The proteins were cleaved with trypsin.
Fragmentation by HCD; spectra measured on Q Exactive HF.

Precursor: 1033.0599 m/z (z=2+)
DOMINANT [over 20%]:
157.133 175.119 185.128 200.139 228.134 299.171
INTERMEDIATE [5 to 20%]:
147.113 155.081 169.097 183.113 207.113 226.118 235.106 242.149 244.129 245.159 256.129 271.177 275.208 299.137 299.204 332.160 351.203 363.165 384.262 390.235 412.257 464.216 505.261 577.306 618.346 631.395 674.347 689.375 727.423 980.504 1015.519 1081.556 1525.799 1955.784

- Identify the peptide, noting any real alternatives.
  AINIQPAYLTGAYAIDDKK
Match confidence: secure

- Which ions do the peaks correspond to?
  147.113 is y1, 275.208 is y2, 390.235 is y3, 505.261 is y4, 618.346 is y5, 980.504 is y9, 1081.556 is y10, 1525.799 is y14, 185.128 is b2, 299.171 is b3, 412.257 is b4, 157.133 is a2, 271.177 is a3, 384.262 is a4, 169.097 is int(PA), 200.139 is int(IN-28), 207.113 is int(AY-28), 226.118 is int(QP), 228.134 is int(IN), 235.106 is int(AY), 242.149 is int(IQ), 244.129 is int(DK), 332.160 is int(PAY), 363.165 is int(GAYA)